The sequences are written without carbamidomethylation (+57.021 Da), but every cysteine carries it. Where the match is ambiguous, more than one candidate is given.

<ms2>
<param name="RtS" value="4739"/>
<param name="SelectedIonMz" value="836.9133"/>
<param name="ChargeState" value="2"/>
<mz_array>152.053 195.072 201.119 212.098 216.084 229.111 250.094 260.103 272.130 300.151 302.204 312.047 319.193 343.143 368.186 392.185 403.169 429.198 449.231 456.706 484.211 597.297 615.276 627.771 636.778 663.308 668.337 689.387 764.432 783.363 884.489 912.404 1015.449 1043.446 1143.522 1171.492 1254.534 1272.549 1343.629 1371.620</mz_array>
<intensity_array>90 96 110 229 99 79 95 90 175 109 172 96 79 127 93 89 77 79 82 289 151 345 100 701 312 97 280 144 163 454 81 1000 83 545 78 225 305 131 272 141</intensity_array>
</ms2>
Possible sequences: {"RDPDLADEMQTVLGL": 0.99}
Molecular formula: C70H117N19O26S
Calculated monoisotopic mass: 1671.8138 Da
Explained intensity: 70%
Bonds covered: 9 of 14
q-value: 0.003
Organism: Pseudomonas phage
Termini: one end was not made by the enzyme
Peak labels: 302.204 is y3 | 392.185 is b7 2+ | 429.198 is internal LADE | 456.706 is b8 2+ | 484.211 is b4 | 597.297 is b5 | 627.771 is b11-H2O 2+ | 636.778 is b11 2+ | 668.337 is b6 | 783.363 is b7 | 912.404 is b8 | 1015.449 is a9 | 1043.446 is b9 | 1171.492 is b10 | 1254.534 is b11-H2O | 1272.549 is b11 | 1343.629 is a12 | 1371.620 is b12

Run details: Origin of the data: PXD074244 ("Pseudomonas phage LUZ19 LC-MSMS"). Derived from Pseudomonas phage LUZ19. Cleaved with trypsin. The instrument in this experiment was impact II.